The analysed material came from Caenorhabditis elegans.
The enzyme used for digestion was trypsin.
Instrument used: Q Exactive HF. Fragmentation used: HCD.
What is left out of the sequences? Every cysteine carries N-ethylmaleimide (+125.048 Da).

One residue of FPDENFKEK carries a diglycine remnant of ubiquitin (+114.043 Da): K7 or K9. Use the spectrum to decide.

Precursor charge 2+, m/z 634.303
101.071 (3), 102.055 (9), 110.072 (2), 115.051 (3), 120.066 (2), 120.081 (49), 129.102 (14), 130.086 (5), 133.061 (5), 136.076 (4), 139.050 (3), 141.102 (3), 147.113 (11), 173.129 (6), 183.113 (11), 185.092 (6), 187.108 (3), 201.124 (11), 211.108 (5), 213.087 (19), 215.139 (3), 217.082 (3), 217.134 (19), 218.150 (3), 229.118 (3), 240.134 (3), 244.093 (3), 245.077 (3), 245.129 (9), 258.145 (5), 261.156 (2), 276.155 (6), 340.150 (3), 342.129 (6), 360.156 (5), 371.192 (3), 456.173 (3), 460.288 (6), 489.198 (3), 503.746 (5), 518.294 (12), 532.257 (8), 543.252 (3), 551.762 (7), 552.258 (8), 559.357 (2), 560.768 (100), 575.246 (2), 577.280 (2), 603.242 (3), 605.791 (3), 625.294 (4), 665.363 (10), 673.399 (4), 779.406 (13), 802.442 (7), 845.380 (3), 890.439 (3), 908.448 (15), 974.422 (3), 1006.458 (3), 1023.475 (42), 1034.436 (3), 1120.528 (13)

y1 at 147.113 and y2 at 276.155: consistent with K7, not with K9. K7 bears the modification, and the peptide is FPDENFK[+114.0429]EK.

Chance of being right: 0.99
Fragment ions: 147.113 y1, 276.155 y2, 518.294 y3, 665.363 y4, 779.406 y5, 908.448 y6, 1023.475 y7, 1120.528 y8, 560.768 y8 2+, 245.129 b2, 360.156 b3, 489.198 b4, 603.242 b5, 129.102 y1-H2O, 130.086 y1-NH3, 258.145 y2-H2O, 890.439 y6-H2O, 1006.458 y7-NH3, 551.762 y8-H2O 2+, 552.258 y8-NH3 2+, 217.134 a2, 575.246 a5, 625.294 precursor-H2O 2+, 185.092 internal PD-CO, 213.087 internal PD, 217.082 internal DE-CO, 244.093 internal EN, 245.077 internal DE, 342.129 internal PDE, 456.173 internal PDEN, 845.380 internal PDENFK[+114.0429], 102.055 imm E, 120.081 imm F